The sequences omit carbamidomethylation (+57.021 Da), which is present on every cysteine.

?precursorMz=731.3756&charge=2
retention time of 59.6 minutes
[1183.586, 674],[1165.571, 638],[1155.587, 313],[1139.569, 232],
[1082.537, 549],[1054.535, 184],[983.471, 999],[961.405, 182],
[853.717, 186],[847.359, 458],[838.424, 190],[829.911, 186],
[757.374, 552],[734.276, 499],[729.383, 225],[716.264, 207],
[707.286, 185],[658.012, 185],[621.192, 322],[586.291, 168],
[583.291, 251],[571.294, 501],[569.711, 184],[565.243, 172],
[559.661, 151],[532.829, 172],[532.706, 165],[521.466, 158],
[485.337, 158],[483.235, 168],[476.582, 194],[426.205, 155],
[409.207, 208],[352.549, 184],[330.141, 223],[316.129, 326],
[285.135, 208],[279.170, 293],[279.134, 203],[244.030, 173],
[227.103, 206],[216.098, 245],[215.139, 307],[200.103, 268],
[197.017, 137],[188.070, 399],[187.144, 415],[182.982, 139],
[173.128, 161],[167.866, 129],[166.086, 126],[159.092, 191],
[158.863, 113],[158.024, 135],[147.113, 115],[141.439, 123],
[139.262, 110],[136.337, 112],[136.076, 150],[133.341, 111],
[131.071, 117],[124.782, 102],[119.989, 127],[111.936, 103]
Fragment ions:
166.09 y1
279.17 y2
200.10 b3
571.29 b6
757.37 b7
983.47 b9
1082.54 b10
1183.59 b11
483.24 b9-H2O++
1165.57 b11-H2O
583.29 b11-H2O++
729.38 a7
1155.59 a11
159.09 W immonium
Candidate peptides:
1. AGAQSRWPEVTLF: 99%
Mods: none | Calculated mass: 1460.7412 Da | Precursor mass error: -3.1 ppm | Share of listed intensity explained: 37% | Backbone bonds with an ion: 7 of 12 | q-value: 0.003 | Precursor neutral mass: 1460.737 Da | Cleavage: one end was not made by the enzyme | Order not shown by the fragments: A1-A3, Q4-R6, P8-E9

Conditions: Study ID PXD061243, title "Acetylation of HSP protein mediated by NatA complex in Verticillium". The biological source of the sample is Verticillium dahliae. Proteins were digested with trypsin. The instrument in this experiment was Q Exactive; ions were fragmented by HCD.